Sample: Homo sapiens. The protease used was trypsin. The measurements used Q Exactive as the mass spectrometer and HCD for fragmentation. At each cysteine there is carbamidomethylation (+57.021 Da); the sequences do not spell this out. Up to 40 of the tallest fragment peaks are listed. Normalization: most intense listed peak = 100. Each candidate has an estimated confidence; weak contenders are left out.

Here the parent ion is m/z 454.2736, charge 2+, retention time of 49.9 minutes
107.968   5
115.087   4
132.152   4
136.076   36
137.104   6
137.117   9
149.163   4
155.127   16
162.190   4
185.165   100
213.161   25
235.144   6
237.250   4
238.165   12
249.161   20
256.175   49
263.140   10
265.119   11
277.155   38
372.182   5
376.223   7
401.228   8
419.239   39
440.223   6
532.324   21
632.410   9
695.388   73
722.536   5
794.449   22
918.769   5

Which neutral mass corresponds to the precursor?
Subtract 1.00728 from the m/z and multiply the result by 2: 906.533 Da.

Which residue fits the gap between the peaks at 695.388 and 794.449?
The residue matching the gap of 99.061 is valine (V), residue mass 99.068.

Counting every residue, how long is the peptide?
7 amino acid residues.

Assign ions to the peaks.
immonium Y (136.076), y1-H2O (137.117), y1 (155.127), a2 (185.165), b2 (213.161), int. VY-CO (235.144), y2-H2O (238.165), int. YL-CO (249.161), y2 (256.175), int. VY (263.140), int. YT (265.119), int. YL (277.155), b3 (376.223), y3-H2O (401.228), y3 (419.239), int. YLY (440.223), y4 (532.324), y5 (695.388), y6 (794.449)

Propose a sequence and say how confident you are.
1) IVYLYTK[Label:13C(6)15N(2)] (firm, 99%)

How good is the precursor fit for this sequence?
The m/z should be 454.2726 in theory, so the error is +2.2 ppm.

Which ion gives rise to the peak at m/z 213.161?
At m/z 213.161 the ion is b2, which denotes the first 2 residues (IV), charge 1+.

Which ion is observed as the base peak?
The signal at m/z 185.165 is annotated a2: the first 2 residues (IV), charge 1+, minus CO.

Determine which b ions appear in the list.
b2 and b3.